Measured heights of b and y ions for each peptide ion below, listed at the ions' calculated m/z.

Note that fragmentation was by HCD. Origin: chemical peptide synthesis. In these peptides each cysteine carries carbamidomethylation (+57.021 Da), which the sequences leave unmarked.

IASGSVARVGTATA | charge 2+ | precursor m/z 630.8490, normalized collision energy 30
185.1284 : 63 (b2)
191.1026 : 31 (y2)
272.1605 : 15 (b3)
519.2773 : 7 (y6)
586.3195 : 7 (b7)
675.3784 : 10 (y7)
742.4206 : 10 (b8)
746.4155 : 36 (y8)
841.4890 : 9 (b9)
845.4839 : 21 (y9)
898.5105 : 7 (b10)
932.5160 : 18 (y10)
989.5374 : 30 (y11)
999.5582 : 13 (b11)
1070.5953 : 21 (b12)
1076.5695 : 100 (y12)
1147.6066 : 25 (y13)

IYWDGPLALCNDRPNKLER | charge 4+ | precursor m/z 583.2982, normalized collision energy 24
175.1190 : 2 (y1)
277.1547 : 27 (b2)
304.8506 : 1 (y7^3+)
343.1930 : 3 (y8^3+)
434.5508 : 2 (y10^3+)
456.7723 : 4 (y7^2+)
463.2340 : 2 (b3)
472.2455 : 9 (y11^3+)
495.9245 : 7 (y12^3+)
565.9702 : 16 (y14^3+)
571.3073 : 11 (y9^2+)
578.2609 : 2 (b4)
584.9773 : 39 (y15^3+)
623.3196 : 22 (y16^3+)
635.2824 : 5 (b5)
651.3226 : 44 (y10^2+)
685.3461 : 100 (y17^3+)
707.8646 : 38 (y11^2+)
732.3351 : 2 (b6)
739.7005 : 25 (y18^3+)
743.3832 : 34 (y12^2+)
756.4363 : 1 (y6)
799.9252 : 7 (y13^2+)
845.4192 : 4 (b7)
848.4516 : 14 (y14^2+)
876.9623 : 32 (y15^2+)
916.4564 : 12 (b8)
934.4758 : 36 (y16^2+)
1027.5155 : 1 (y17^2+)

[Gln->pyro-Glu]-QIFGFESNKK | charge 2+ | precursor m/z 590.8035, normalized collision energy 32
147.1128 : 34 (y1)
225.1234 : 5 (b2)
275.2078 : 11 (y2)
372.1918 : 40 (b3)
376.7005 : 14 (y6^2+)
389.2507 : 8 (y3)
405.2112 : 43 (y7^2+)
429.2133 : 43 (b4)
476.2827 : 39 (y4)
478.7455 : 100 (y8^2+)
535.2875 : 2 (y9^2+)
576.2817 : 10 (b5)
605.3253 : 50 (y5)
752.3937 : 29 (y6)
809.4152 : 82 (y7)
956.4836 : 20 (y8)

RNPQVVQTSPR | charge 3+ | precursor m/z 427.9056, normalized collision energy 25
175.1190 : 2 (y1)
248.6350 : 27 (b4^2+)
271.1513 : 8 (b2)
272.1717 : 6 (y2)
294.6586 : 4 (y5^2+)
298.1692 : 22 (b5^2+)
344.1928 : 4 (y6^2+)
347.7034 : 5 (b6^2+)
359.2037 : 11 (y3)
460.2514 : 45 (y4)
462.2565 : 2 (b8^2+)
496.2627 : 61 (b4)
588.3100 : 100 (y5)
595.3311 : 95 (b5)
687.3784 : 22 (y6)
694.3995 : 15 (b6)
786.4468 : 4 (y7)
822.4581 : 2 (b7)

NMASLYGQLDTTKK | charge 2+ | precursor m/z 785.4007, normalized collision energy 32
147.1128 : 13 (y1)
246.0907 : 100 (b2)
275.2078 : 11 (y2)
317.1278 : 58 (b3)
376.2554 : 8 (y3)
404.1598 : 24 (b4)
477.3031 : 24 (y4)
517.2439 : 3 (b5)
527.2824 : 11 (y9^2+)
583.8244 : 5 (y10^2+)
592.3301 : 21 (y5)
627.3405 : 16 (y11^2+)
662.8590 : 13 (y12^2+)
680.3073 : 3 (b6)
728.3792 : 5 (y13^2+)
833.4727 : 8 (y7)
890.4942 : 84 (y8)
1053.5575 : 89 (y9)
1166.6416 : 32 (y10)
1253.6736 : 63 (y11)
1324.7107 : 45 (y12)

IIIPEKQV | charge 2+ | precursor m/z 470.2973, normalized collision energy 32
118.0863 : 8 (y1)
227.1754 : 100 (b2)
246.1448 : 7 (y2)
300.6712 : 21 (y5^2+)
340.2595 : 3 (b3)
357.2133 : 9 (y6^2+)
374.2398 : 31 (y3)
503.2824 : 6 (y4)
600.3351 : 91 (y5)
713.4192 : 43 (y6)

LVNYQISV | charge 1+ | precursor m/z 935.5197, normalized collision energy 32
205.1183 : 10 (y2)
213.1598 : 31 (b2)
318.2024 : 3 (y3)
327.2027 : 100 (b3)
446.2609 : 5 (y4)
490.2660 : 38 (b4)
609.3243 : 1 (y5)
618.3246 : 28 (b5)
731.4086 : 8 (b6)

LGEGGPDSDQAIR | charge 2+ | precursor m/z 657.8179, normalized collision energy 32
171.1128 : 43 (b2)
175.1190 : 31 (y1)
288.2030 : 14 (y2)
300.1554 : 17 (b3)
357.1768 : 7 (b4)
359.2401 : 18 (y3)
414.1983 : 4 (b5)
451.2223 : 72 (y8^2+)
479.7331 : 20 (y9^2+)
487.2987 : 34 (y4)
508.2438 : 14 (y10^2+)
572.7651 : 5 (y11^2+)
601.2758 : 11 (y12^2+)
602.3256 : 27 (y5)
626.2780 : 3 (b7)
689.3577 : 54 (y6)
804.3846 : 22 (y7)
828.3370 : 2 (b9)
901.4374 : 100 (y8)
958.4589 : 53 (y9)
1015.4803 : 92 (y10)
1027.4327 : 2 (b11)
1144.5229 : 9 (y11)
1201.5443 : 26 (y12)

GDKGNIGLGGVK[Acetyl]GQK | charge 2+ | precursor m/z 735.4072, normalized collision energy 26
147.1128 : 8 (y1)
301.1506 : 3 (b3)
332.1928 : 17 (y3)
358.1721 : 8 (b4)
472.2150 : 15 (b5)
502.2984 : 15 (y4)
569.8144 : 2 (b12^2+)
585.2991 : 39 (b6)
642.3206 : 6 (b7)
649.3830 : 61 (y13^2+)
658.3882 : 9 (y6)
662.3544 : 2 (b14^2+)
706.8964 : 4 (y14^2+)
715.4097 : 52 (y7)
755.4046 : 22 (b8)
812.4261 : 6 (b9)
828.4938 : 15 (y8)
869.4476 : 2 (b10)
885.5153 : 100 (y9)
968.5160 : 10 (b11)
998.5993 : 20 (y10)
1112.6422 : 15 (y11)
1138.6215 : 15 (b12)
1169.6637 : 35 (y12)
1195.6429 : 2 (b13)

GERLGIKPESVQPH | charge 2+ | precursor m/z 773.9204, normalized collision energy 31
156.0768 : 23 (y1)
253.1295 : 100 (y2)
343.1725 : 4 (b3)
381.1881 : 5 (y3)
567.2885 : 4 (y5)
583.8300 : 2 (b11^2+)
626.3621 : 11 (b6)
647.8593 : 14 (b12^2+)
696.3857 : 11 (b13^2+)
754.4570 : 21 (b7)
793.3839 : 12 (y7)
921.4789 : 4 (y8)
980.5524 : 5 (b9)
1067.5844 : 2 (b10)
1166.6528 : 11 (b11)
1294.7114 : 64 (b12)

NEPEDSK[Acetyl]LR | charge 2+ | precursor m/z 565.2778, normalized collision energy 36
175.1190 : 11 (y1)
244.0928 : 11 (b2)
288.2030 : 5 (y2)
443.7351 : 42 (y7^2+)
458.3085 : 4 (y3)
545.3406 : 31 (y4)
660.3675 : 46 (y5)
789.4101 : 46 (y6)
886.4629 : 100 (y7)

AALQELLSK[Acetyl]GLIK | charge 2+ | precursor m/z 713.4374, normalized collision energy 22
143.0815 : 4 (b2)
147.1128 : 34 (y1)
256.1656 : 17 (b3)
260.1969 : 27 (y2)
373.2809 : 13 (y3)
384.2242 : 21 (b4)
430.3024 : 48 (y4)
513.2667 : 29 (b5)
585.8583 : 40 (y10^2+)
600.4079 : 31 (y5)
626.3508 : 43 (b6)
640.3846 : 1 (b12^2+)
642.4003 : 62 (y11^2+)
677.9188 : 4 (y12^2+)
687.4399 : 100 (y6)
739.4349 : 43 (b7)
800.5240 : 72 (y7)
826.4669 : 11 (b8)
913.6081 : 48 (y8)
996.5724 : 13 (b9)
1042.6506 : 55 (y9)
1053.5939 : 12 (b10)
1166.6780 : 20 (b11)
1170.7092 : 23 (y10)
1279.7620 : 24 (b12)
1283.7933 : 3 (y11)

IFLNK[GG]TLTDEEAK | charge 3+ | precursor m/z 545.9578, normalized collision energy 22
147.1128 : 2 (y1)
218.1499 : 5 (y2)
261.1598 : 34 (b2)
346.6585 : 7 (y6^2+)
365.7159 : 3 (b5^2+)
374.2438 : 5 (b3)
403.2005 : 4 (y7^2+)
416.2398 : 7 (b6^2+)
453.7244 : 2 (y8^2+)
472.7818 : 9 (b7^2+)
476.2351 : 4 (y4)
488.2867 : 4 (b4)
523.3057 : 3 (b8^2+)
574.7933 : 7 (y9^2+)
591.2620 : 17 (y5)
631.8148 : 19 (y10^2+)
688.3568 : 100 (y11^2+)
692.3098 : 80 (y6)
709.8618 : 2 (b11^2+)
730.4246 : 4 (b5)
761.8910 : 49 (y12^2+)
805.3938 : 20 (y7)
831.4723 : 12 (b6)
906.4415 : 9 (y8)
944.5564 : 3 (b7)
1148.5793 : 1 (y9)

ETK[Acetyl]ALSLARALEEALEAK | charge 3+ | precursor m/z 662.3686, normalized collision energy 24
147.1128 : 1 (y1)
218.1499 : 4 (y2)
231.0975 : 2 (b2)
347.1925 : 2 (y3)
401.2031 : 3 (b3)
460.2766 : 2 (y4)
472.2402 : 2 (b4)
531.3137 : 3 (y5)
565.3142 : 6 (y10^2+)
600.8328 : 16 (y11^2+)
657.3748 : 22 (y12^2+)
660.3563 : 5 (y6)
700.8908 : 100 (y13^2+)
757.4329 : 77 (y14^2+)
763.4147 : 2 (b14^2+)
789.3989 : 12 (y7)
792.9514 : 95 (y15^2+)
878.0042 : 22 (y16^2+)
902.4829 : 2 (y8)
973.5201 : 2 (y9)